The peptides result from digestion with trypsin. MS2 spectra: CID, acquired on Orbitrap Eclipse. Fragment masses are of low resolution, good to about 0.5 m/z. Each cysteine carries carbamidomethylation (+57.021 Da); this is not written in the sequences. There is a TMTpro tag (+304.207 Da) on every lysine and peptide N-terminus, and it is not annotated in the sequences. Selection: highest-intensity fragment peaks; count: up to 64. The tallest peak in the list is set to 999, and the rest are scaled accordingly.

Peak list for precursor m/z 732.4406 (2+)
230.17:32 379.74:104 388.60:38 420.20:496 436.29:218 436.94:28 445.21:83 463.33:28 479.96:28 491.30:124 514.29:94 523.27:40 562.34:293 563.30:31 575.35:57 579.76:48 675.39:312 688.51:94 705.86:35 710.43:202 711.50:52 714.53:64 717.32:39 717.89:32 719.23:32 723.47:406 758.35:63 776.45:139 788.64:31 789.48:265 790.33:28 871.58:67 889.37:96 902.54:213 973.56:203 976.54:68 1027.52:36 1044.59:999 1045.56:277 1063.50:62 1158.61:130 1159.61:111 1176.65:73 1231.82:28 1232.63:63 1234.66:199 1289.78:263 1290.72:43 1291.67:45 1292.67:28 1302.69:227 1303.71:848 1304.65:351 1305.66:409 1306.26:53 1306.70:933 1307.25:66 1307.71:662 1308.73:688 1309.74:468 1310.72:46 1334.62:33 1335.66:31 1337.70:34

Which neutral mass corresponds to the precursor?
Evaluating 2 × (m/z − 1.00728) gives 1462.867 Da.

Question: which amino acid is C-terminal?
Arginine, written R.

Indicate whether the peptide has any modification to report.
None.

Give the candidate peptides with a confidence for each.
DAAITLSSLLR
Probability correct: 0.99

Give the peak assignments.
420.20 -> b1, 463.33 -> a2, 491.30 -> b2, 562.34 -> b3, 563.30 -> b3 isotope, 575.35 -> y5, 675.39 -> b4, 688.51 -> y6, 723.47 -> precursor-18^2, 758.35 -> b5-18, 776.45 -> b5, 789.48 -> y7, 790.33 -> y7 isotope, 871.58 -> b6-18, 902.54 -> y8, 973.56 -> y9, 976.54 -> b7, 1027.52 -> y10-17, 1044.59 -> y10, 1063.50 -> b8, 1158.61 -> b9-18, 1159.61 -> b9-18 isotope, 1176.65 -> b9, 1289.78 -> b10, 1290.72 -> b10 isotope

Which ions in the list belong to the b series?
b1, b2, b3, b4, b5, b7, b8, b9 and b10.

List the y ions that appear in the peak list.
y5, y6, y7, y8, y9 and y10.

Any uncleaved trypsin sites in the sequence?
Zero.